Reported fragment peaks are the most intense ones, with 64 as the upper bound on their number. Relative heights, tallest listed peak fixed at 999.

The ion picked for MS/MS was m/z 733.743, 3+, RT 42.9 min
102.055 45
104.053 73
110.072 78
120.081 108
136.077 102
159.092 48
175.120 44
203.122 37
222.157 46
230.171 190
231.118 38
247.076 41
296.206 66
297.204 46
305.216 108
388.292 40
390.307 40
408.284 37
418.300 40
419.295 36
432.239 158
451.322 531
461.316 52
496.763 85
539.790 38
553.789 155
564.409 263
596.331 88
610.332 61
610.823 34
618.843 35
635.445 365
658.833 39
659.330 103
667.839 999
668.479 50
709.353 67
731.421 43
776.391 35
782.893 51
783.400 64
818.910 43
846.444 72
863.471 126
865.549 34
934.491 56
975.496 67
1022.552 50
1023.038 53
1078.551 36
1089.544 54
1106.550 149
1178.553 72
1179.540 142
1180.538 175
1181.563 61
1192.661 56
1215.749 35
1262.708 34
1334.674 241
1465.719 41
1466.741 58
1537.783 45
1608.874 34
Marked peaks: 667.839 = b8^2+, 451.322 = y1, 635.445 = y3, 564.409 = y2, 1334.674 = b8, 432.239 = b4^2+, 553.789 = b6^2+, 1106.550 = b6, 863.471 = b4, 305.216 = intact tag, 659.330 = b8-NH3^2+, 496.763 = b5^2+, 104.053 = imm(M), 846.444 = b4-NH3, 975.496 = b5-NH3, 783.400 = b10^2+ isotope, 610.332 = b7^2+, 1089.544 = b6-NH3, 461.316 = b1, 782.893 = b10^2+, 159.092 = imm(W), 102.055 = imm(E), 731.421 = b3-NH3, 247.076 = internal-DM, 1465.719 = b9, 658.833 = b8-H2O^2+, 231.118 = internal-MV, 203.122 = internal-MV-CO, 865.549 = y5
Best match: [TMTpro]-RWTDENIDMVALK[TMTpro] - 99%
Molecular formula: C85[13C]14H161N21[15N]4O28S; Theoretical neutral mass: 2198.2015 Da; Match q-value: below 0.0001; From protein: Cytoplasmic dynein 1 heavy chain 1 (Dync1h1, Q9JHU4)

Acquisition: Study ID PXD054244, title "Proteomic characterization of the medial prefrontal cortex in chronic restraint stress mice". Organism: Mus musculus. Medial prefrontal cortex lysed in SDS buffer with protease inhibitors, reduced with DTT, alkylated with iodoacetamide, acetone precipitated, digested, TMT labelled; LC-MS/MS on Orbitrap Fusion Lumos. Conditions of this sample: material: medial prefrontal cortex. The enzyme used for digestion was trypsin. MS/MS acquired on Orbitrap Fusion Lumos.